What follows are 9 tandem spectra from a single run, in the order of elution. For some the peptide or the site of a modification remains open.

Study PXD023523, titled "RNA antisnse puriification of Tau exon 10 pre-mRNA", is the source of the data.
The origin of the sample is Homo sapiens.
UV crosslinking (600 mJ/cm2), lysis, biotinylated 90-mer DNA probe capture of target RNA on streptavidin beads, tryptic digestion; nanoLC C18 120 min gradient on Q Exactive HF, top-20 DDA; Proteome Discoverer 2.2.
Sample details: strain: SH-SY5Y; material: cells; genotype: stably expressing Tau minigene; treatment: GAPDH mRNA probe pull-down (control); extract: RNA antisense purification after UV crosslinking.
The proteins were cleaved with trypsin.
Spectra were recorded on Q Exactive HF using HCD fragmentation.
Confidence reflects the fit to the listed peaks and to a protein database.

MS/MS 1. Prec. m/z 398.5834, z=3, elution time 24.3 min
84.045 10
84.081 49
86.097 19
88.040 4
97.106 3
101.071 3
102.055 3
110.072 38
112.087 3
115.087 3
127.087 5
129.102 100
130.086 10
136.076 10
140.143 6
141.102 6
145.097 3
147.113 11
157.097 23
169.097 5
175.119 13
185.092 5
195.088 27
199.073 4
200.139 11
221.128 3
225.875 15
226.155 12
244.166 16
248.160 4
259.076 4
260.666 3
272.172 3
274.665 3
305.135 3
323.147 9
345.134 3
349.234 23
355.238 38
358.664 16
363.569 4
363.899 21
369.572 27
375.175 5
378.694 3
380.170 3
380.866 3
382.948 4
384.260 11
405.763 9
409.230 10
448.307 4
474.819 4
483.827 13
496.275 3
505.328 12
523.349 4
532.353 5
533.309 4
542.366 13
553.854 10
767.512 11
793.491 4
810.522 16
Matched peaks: y1-H2O 129.102; immonium K-NH3 84.081; y3-NH3 355.238; y10(3+) 369.572; a2 157.097; y2 244.166; y7 810.522; y5 542.366; y9(2+) 505.328; y2-H2O 226.155; y1 147.113; y1-NH3 130.086; y10(2+) 553.854; y7(2+) 405.763; b2 185.092; y7-NH3 793.491
Shortlist:
1. SPAKPK(+43.01)AVKPK | likely, 75%

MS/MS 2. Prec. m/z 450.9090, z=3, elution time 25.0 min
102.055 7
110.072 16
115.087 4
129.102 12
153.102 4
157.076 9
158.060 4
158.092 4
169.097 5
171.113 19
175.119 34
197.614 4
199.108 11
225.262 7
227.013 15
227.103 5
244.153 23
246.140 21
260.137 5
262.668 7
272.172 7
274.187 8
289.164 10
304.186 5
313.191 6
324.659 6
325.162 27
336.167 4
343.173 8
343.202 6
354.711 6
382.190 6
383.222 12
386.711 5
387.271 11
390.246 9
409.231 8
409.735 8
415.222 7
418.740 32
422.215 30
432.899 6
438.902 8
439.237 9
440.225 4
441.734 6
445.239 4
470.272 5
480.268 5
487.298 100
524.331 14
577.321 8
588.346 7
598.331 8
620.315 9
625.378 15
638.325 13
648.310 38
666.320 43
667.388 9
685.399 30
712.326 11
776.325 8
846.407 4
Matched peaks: y4 487.298; b6 666.320; b6-H2O 648.310; y1 175.119; y6 685.399; b4-H2O 422.215; b3-H2O 325.162; y4(2+) 244.153; internal-PT-CO 171.113; a6 638.325; internal-PT 199.108; y6-H2O 667.388; b3 343.173; y5 588.346; a1 102.055; y6(2+) 343.202; b7(2+) 382.190; b6-H2O(2+) 324.659; b5-H2O(2+) 260.137; internal-PE 227.103; y4-NH3 470.272; y1-NH3 158.092; b8-H2O 846.407; b4 440.225
Shortlist:
1. EGRPPEPTP(+15.99)AKR | long shot, 30%

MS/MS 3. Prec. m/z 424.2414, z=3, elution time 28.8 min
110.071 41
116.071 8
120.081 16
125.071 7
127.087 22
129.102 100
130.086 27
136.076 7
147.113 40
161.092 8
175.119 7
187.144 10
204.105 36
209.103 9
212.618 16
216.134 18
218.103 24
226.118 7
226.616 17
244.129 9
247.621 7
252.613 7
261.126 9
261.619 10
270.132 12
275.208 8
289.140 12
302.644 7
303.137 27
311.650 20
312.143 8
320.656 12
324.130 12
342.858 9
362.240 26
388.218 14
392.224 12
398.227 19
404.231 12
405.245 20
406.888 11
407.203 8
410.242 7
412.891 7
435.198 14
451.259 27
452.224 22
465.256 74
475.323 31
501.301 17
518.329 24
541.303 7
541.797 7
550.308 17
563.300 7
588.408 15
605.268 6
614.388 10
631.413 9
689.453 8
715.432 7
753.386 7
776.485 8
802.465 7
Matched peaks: y1-H2O 129.102; immonium H 110.071; y1 147.113; y1-NH3 130.086; b4-NH3(2+) 218.103; y4 518.329; b4 452.224; b6-H2O(2+) 311.650; y3 405.245; a2 216.134; y4-NH3 501.301; b4(2+) 226.616; y3-NH3 388.218; b4-NH3 435.198; internal-DAH 324.130; b6(2+) 320.656; b5(2+) 270.132; y5-NH3 614.388; b5-NH3(2+) 261.619; b2 244.129; y5 631.413; b5-H2O(2+) 261.126; b6-NH3(2+) 312.143; y10-NH3(2+) 563.300; b2-H2O 226.118; b7 753.386; y7-NH3 802.465; y6-NH3 715.432
Shortlist:
1. KDAHSTLLSK(+43.01)K | likely, 75%

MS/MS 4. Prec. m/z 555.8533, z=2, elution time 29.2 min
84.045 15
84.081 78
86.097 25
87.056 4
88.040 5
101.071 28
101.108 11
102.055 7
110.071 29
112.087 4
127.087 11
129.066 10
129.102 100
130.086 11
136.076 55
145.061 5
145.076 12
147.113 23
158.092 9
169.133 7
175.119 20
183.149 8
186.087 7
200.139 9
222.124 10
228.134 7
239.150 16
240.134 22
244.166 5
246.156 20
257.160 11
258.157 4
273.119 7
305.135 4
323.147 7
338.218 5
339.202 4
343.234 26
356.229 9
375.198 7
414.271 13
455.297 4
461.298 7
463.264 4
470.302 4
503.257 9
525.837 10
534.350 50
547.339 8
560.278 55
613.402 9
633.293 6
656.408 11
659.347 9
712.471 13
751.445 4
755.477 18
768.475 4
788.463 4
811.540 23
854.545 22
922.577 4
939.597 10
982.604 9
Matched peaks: y1-H2O 129.102; immonium K-NH3 84.081; immonium Q 101.071; y3 343.234; y1 147.113; y8 854.545; b2-NH3 240.134; y7 755.477; b2-H2O 239.150; immonium Q-NH3 84.045; y4 414.271; y1-NH3 130.086; y6 656.408; a1 101.108; b2 257.160; b3 356.229; y9 982.604; p-NH3(2+) 547.339; b3-H2O 338.218; b3-NH3 339.202; b7-NH3 751.445; b7 768.475; b4 455.297
Shortlist:
1. KQVVAK(+43.01)APVK | very likely, 90%
Organism: Homo sapiens | Order not shown by the fragments: A5-K6, P8-V9

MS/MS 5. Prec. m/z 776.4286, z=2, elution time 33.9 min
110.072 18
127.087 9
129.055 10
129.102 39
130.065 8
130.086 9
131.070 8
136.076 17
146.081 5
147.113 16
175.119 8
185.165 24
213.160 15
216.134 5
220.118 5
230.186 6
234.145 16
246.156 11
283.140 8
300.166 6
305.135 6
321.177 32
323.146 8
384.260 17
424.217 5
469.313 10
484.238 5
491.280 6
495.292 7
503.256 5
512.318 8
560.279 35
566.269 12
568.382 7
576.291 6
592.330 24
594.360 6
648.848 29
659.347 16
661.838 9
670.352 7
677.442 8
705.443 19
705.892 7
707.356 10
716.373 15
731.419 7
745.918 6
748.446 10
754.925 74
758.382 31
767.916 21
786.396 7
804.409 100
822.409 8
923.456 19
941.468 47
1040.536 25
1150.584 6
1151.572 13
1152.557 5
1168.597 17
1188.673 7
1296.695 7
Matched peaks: y8 804.409; y9 941.468; y1-H2O 129.102; y3 321.177; y10 1040.536; y6 592.330; a2 185.165; p-NH3(2+) 767.916; y9-H2O 923.456; immonium H 110.072; y11 1168.597; b3 384.260; y1 147.113; y2 234.145; b2 213.160; y11-NH3 1151.572; b6 748.446; y7 707.356; y12-NH3(2+) 661.838; y1-NH3 130.086; b4 512.318; y12(2+) 670.352; y8-H2O 786.396; b4-NH3 495.292; b6-NH3 731.419; internal-K(+43.01)Q 300.166; y11-H2O 1150.584; y5 491.280; y11-NH3(2+) 576.291; b5-NH3 594.360; y2-H2O 216.134; internal-PDTGI 484.238
Shortlist:
1. VLK(+43.01)QVHPDTGISSK | very likely, 85%
2. (+43.01)-VLKQVHPDTGISSK | long shot, 5%
Positional isomers that this scan does not fully resolve.
Order not shown by the fragments: V1-L2, G10-I11

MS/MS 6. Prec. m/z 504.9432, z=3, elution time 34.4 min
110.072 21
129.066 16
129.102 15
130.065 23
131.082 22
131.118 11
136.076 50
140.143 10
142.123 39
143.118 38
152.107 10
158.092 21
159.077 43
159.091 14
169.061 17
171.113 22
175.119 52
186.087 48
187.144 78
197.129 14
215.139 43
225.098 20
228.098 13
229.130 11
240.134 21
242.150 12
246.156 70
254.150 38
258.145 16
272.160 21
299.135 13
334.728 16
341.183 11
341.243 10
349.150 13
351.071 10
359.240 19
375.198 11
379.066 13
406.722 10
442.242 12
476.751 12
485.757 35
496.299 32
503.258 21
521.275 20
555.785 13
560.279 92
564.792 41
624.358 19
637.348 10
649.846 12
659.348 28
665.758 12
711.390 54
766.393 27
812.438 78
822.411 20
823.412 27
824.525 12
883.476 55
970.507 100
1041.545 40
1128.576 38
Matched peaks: no ion series assigned
Shortlist: no peptide assigned

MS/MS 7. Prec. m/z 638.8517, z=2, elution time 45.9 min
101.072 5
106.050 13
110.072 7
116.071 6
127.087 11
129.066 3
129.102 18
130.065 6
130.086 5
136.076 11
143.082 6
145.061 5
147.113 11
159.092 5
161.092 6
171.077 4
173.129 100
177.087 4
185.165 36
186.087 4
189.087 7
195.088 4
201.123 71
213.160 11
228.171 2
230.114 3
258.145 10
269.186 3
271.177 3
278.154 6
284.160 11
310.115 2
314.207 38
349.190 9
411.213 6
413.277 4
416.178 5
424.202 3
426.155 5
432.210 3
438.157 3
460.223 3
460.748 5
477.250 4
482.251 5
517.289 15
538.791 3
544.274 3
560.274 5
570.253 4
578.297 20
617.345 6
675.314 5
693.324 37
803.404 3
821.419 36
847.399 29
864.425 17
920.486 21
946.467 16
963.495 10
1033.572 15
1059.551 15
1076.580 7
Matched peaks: a2 173.129; b2 201.123; b3 314.207; y6 693.324; internal-LV-CO 185.165; y7-NH3 847.399; y5 578.297; y1-H2O 129.102; y7 864.425; y8-NH3 946.467; y9-NH3 1059.551; internal-LV 213.160; y1 147.113; y8 963.495; y3 349.190; y9 1076.580; y2 278.154; y6-H2O 675.314; internal-DTQA 416.178; y8(2+) 482.251; immonium Q 101.072; y1-NH3 130.086; y4 477.250; b4 413.277; y4-NH3 460.223; y9(2+) 538.791; internal-TQ 230.114; y7-NH3(2+) 424.202; internal-VK(+43.01) 271.177
Shortlist:
1. SILVK(+43.01)DTQAMK | very likely, 90%
Organism: Homo sapiens | Order not shown by the fragments: S1-I2

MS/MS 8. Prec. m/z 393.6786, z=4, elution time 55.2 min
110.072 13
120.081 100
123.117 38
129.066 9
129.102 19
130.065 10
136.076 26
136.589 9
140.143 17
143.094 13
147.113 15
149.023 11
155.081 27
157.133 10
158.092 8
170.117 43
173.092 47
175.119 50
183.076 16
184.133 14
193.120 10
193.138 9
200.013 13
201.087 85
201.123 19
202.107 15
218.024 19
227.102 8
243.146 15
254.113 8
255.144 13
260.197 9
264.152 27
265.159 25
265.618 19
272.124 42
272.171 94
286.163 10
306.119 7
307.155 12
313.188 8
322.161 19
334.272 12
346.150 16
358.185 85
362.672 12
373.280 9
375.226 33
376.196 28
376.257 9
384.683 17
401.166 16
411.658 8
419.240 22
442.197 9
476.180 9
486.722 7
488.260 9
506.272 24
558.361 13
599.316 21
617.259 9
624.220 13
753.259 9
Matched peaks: immonium F 120.081; y2 272.171; b2 201.087; y1 175.119; a2 173.092; b3 272.124; y4 506.272; y3 419.240; internal-LS 201.123; b4 401.166; b2-H2O 183.076; y2-NH3 255.144; y7-H2O(2+) 442.197; y4-H2O 488.260; y2(2+) 136.589; b3-H2O 254.113; y1-NH3 158.092; y8(2+) 486.722
Shortlist:
1. AEAEAQAEELSFPR and an aluminium ion in place of three protons (+23.958 Da), position not fixed by the fragments | very likely, 90%
Organism: Homo sapiens

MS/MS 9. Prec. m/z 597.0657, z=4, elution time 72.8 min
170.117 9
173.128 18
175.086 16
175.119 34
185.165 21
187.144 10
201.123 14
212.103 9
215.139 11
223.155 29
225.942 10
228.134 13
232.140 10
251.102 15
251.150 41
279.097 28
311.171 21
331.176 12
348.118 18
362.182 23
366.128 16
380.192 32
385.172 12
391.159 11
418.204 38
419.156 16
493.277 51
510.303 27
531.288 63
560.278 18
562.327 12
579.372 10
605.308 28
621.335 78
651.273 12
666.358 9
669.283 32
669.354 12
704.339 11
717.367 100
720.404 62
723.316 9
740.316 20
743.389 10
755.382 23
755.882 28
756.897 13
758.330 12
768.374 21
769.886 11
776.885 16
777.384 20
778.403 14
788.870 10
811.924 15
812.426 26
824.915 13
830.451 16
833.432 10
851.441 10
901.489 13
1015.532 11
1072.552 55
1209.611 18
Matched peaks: y5 717.367; b5 621.335; y4 531.288; b6 720.404; y9 1072.552; b4 493.277; b2 251.150; y3 418.204; y1 175.119; b3 380.192; a2 223.155; y10(2+) 605.308; b3-H2O 362.182; b5(2+) 311.171; y13-NH3(2+) 768.374; y13(2+) 13C 777.384; y10 1209.611; y13(2+) 776.885; y6 830.451; b14(2+) 778.403; internal-QV 228.134; y7 901.489; y14-NH3(2+) 824.915; y17(3+) 669.354; y8 1015.532; b14-NH3(2+) 769.886; y14(2+) 833.432
Shortlist:
1. HIEIQVLGDK(+43.01)HGNALWLNER | likely, 75%